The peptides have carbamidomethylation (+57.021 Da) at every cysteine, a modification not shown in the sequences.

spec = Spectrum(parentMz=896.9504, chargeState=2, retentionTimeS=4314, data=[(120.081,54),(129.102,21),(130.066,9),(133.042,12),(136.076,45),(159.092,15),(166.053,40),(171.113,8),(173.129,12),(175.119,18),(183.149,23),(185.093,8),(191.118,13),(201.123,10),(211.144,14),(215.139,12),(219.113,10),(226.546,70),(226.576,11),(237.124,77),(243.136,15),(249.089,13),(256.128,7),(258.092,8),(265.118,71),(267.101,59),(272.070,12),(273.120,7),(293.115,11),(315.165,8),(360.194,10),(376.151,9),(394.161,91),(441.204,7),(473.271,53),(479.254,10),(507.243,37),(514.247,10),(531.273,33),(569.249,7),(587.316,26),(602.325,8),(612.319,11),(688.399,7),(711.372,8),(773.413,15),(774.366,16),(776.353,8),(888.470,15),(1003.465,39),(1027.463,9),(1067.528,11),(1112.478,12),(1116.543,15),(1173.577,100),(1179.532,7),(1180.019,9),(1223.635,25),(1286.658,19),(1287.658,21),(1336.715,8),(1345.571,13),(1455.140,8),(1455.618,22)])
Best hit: TYELIGIDDSVNPSAAK (confidence 99%)
Modifications: none | Monoisotopic mass: 1791.8891 Da | Cleavages seen: 9 of 16 | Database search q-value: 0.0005 | Protein: Uncharacterized protein (Ferpe_1999, H9UEV4) | Location: 245-261 | Protein's organism: Fervidobacterium pennivorans | Precursor neutral mass: 1791.886 Da | Peptide ends: one end was not made by the enzyme | Stretches of unproven order: T1-Y2, S10-V11, P13-K17
Peak identities:
y1-H2O 129.102
imm(Y) 136.076
int(IG) 171.113
int(PS) 185.093
y2-NH3 201.123
a2 237.124
int(PSA) 256.128
b2 265.118
int(YE) 293.115
b3-H2O 376.151
b3 394.161
y5 473.271
b4 507.243
y6 587.316
b5-H2O 602.325
y8 773.413
y10 1003.465
y11 1116.543
y12 1173.577
y13 1286.658
y13 isotope 1287.658

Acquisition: The biological material was derived from Fervidobacterium pennivorans DSM 9078. The study asks which enzymes the thermophilic anaerobe Fervidobacterium pennivorans DSM 9078 uses to degrade chicken feather keratin. Cells were grown with feather or glucose as the sole carbon source, and both the cellular proteome and the exoproteome were analysed by label-free shotgun proteomics. For digestion, trypsin was used. Spectra from Orbitrap Exploris 480.